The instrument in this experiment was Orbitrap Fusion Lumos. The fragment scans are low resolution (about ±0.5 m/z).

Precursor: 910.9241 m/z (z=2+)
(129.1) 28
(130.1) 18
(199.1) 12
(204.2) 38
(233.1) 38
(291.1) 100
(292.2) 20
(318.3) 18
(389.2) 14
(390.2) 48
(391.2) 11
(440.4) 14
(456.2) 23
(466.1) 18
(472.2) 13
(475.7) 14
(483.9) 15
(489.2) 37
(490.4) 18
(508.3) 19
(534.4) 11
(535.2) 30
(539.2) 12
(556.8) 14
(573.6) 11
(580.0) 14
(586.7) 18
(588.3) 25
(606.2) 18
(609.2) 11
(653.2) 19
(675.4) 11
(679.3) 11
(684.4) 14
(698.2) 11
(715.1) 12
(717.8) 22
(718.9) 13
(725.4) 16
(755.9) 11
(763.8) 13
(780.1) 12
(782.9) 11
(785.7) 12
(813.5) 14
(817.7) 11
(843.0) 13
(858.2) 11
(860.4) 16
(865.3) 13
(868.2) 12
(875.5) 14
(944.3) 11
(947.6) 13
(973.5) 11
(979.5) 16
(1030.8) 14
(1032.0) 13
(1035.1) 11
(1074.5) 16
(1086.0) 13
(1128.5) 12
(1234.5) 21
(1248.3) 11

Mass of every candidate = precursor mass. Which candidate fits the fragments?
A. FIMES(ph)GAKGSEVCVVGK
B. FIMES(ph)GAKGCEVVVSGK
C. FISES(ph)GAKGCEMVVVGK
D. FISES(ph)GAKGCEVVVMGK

B fits best. Number of matched b and y ions: 5 for A, 9 for B, 1 for C and 1 for D.

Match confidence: very strong
Annotation: 204.2 y2, 291.1 y3, 390.2 y4, 489.2 y5, 588.3 y6, 944.3 b8, 129.1 y1-H2O, 472.2 y5-NH3, 860.4 y9-NH3, 1234.5 b12-H3PO4, 233.1 a2, 391.2 y4 13C